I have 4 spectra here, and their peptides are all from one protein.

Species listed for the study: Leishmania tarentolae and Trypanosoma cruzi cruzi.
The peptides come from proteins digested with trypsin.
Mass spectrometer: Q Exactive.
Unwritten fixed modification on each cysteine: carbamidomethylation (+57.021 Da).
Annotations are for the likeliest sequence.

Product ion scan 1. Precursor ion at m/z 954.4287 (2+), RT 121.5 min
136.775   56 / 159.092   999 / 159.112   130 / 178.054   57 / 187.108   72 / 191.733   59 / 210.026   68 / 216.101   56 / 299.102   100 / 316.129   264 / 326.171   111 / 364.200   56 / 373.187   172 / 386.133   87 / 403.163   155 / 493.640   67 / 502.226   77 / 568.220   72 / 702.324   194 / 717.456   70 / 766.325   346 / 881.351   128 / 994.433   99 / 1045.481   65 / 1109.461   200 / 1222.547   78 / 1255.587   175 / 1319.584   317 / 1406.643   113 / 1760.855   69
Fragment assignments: 568.220 = y5, 766.325 = y7 +PT, 881.351 = y8 +D, 994.433 = y9 +I, 1109.461 = y10 +D, 1222.547 = y11 +I, 1319.584 = y12 +P, 1406.643 = y13 +S, 187.108 = b2 +SV, 373.187 = b3 +W, 502.226 = b4 +E, 702.324 = y7-CH4SO, 159.112 = a2, 316.129 = int. WE, 326.171 = int. PID, 403.163 = int. WES, 159.092 = immonium W
Sequences that fit:
1. SVWESPIDIDPTCGGM(ox)K: very strong, 99%

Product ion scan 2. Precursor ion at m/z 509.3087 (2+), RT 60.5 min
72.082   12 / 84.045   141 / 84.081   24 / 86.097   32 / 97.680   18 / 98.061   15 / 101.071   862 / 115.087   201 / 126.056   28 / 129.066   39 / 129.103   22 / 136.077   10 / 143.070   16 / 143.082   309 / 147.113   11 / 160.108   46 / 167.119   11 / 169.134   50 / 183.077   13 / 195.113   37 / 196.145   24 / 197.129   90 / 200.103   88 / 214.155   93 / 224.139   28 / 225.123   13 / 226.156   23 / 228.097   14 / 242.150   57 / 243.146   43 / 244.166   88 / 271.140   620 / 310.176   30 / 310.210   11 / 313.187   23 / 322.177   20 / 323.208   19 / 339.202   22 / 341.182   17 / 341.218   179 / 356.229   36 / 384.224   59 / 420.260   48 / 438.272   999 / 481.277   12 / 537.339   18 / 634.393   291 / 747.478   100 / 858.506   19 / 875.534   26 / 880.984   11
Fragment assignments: 147.113 = y1 +K, 244.166 = y2 +P, 341.218 = y3 +P, 438.272 = y4 +P, 537.339 = y5 +V, 634.393 = y6 +P, 747.478 = y7 +L, 875.534 = y8 +Q, 143.082 = b2 +AA, 271.140 = b3 +Q, 384.224 = b4 +L, 481.277 = b5 +P, 129.103 = y1-H2O, 226.156 = y2-H2O, 323.208 = y3-H2O, 420.260 = y4-H2O, 858.506 = y8-NH3, 115.087 = a2, 243.146 = a3, 356.229 = a4, 167.119 = int. PP-CO, 169.134 = int. PV-CO, 195.113 = int. PP, 197.129 = int. PV, 200.103 = int. AQ, 214.155 = int. QL-CO, 242.150 = int. QL, 313.187 = int. AQL, 339.202 = int. QLP, 72.082 = immonium V, 84.045 = immonium Q-NH3, 84.081 = immonium K-NH3, 86.097 = immonium L/I, 101.071 = immonium Q
Sequences that fit:
1. AAQLPVPPPK: very strong, 99%

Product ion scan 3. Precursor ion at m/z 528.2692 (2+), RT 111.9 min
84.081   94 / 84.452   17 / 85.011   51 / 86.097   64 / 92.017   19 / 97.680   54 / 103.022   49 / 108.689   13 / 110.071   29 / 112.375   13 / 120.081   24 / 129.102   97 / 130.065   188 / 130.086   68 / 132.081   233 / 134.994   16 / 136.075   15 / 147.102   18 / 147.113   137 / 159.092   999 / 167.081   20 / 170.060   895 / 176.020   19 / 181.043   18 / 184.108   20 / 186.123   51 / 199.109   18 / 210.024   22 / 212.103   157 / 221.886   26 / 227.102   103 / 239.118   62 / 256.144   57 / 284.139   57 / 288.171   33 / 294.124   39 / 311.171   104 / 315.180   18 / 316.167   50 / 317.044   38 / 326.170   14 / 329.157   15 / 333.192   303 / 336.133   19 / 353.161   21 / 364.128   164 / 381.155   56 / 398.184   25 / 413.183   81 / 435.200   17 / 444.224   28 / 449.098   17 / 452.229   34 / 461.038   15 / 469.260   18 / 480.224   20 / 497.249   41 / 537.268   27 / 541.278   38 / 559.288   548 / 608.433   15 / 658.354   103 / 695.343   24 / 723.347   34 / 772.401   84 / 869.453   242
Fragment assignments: 147.113 = y1 +K, 333.192 = y2 +W, 559.288 = y4 +PE, 658.354 = y5 +V, 772.401 = y6 +N, 869.453 = y7 +P, 284.139 = b2 +WP, 398.184 = b3 +N, 497.249 = b4 +V, 723.347 = b6 +PE, 129.102 = y1-H2O, 130.086 = y1-NH3, 315.180 = y2-H2O, 316.167 = y2-NH3, 444.224 = y3-H2O, 541.278 = y4-H2O, 381.155 = b3-NH3, 480.224 = b4-NH3, 256.144 = a2, 469.260 = a4, 184.108 = int. PN-CO, 199.109 = int. PE-CO, 212.103 = int. PN, 227.102 = int. PE, 311.171 = int. PNV, 326.170 = int. VPE, 413.183 = int. PEW, 537.268 = int. PNVPE, 84.081 = immonium K-NH3, 159.092 = immonium W
Sequences that fit:
1. WPNVPEWK: very strong, 99%

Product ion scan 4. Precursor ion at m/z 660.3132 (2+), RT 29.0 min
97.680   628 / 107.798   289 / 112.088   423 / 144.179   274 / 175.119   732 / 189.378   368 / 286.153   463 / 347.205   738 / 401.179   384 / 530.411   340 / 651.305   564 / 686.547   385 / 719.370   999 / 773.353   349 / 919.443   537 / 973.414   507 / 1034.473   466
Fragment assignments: 175.119 = y1 +R, 347.205 = y3 +AT, 719.370 = y7, 919.443 = y9 +AE, 1034.473 = y10 +D, 286.153 = b2 +ER, 401.179 = b3 +D, 773.353 = b7, 973.414 = b9 +AE, 651.305 = prec-H2O 2+, 112.088 = immonium R-NH3
Sequences that fit:
1. ERDAEATAEATR: very strong, 99%

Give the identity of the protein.
Large ribosomal subunit protein uL29m (LtaPh_0402500, A0A640K7U3, Leishmania tarentolae).

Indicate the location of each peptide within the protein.
ERDAEATAEATR (100-111), AAQLPVPPPK (261-270), WPNVPEWK (396-403), SVWESPIDIDPTCGGMK (439-455).

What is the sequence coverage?
The protein has 480 residues and they cover 47 of them (10%).